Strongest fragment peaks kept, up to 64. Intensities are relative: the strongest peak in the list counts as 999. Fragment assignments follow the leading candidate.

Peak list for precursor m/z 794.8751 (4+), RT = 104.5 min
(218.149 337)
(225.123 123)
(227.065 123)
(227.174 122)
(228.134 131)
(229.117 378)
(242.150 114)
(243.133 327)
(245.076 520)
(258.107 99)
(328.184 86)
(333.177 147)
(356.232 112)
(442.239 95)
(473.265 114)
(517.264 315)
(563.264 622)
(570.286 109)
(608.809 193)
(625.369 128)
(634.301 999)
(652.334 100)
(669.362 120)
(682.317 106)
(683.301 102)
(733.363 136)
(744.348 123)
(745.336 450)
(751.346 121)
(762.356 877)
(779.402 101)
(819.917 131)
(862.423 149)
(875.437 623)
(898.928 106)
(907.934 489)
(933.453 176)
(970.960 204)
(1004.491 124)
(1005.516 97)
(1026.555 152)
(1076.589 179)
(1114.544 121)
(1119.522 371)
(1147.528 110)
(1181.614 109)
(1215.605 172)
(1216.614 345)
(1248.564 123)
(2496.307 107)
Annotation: 218.149 [y2+ +AK], 333.177 [y3+ +D], 563.264 [y5+ +TE], 634.301 [y6+ +A], 762.356 [y7+ +Q], 875.437 [y8+ +L], 1004.491 [y9+ +E], 1119.522 [y10+ +D], 1248.564 [y11+ +E], 570.286 [b5+], 669.362 [b6+ +V], 907.934 [b15++], 744.348 [y7-H2O+], 745.336 [y7-NH3+], 652.334 [b6-NH3+], 898.928 [b15-H2O++], 225.123 [internal-LE-H2O], 227.065 [internal-ED-H2O], 228.134 [internal-QV], 229.117 [internal-VE], 242.150 [internal-QL], 243.133 [internal-LE], 245.076 [internal-ED], 258.107 [internal-EQ]
Potential peptides:
  ALEQQVEEMRTQLEELEDELQATEDAK with an M+1 precursor (favoured, 80%)
  ALEQQVEEMRTQ[+0.9840]LEELEDELQATEDAK (outside chance, 5%)

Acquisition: The sample originates from Homo sapiens. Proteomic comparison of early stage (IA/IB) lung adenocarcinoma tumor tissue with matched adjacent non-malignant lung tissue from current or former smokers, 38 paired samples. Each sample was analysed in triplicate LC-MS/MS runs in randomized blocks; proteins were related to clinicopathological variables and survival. Digested with trypsin. The method of fragmentation was HCD.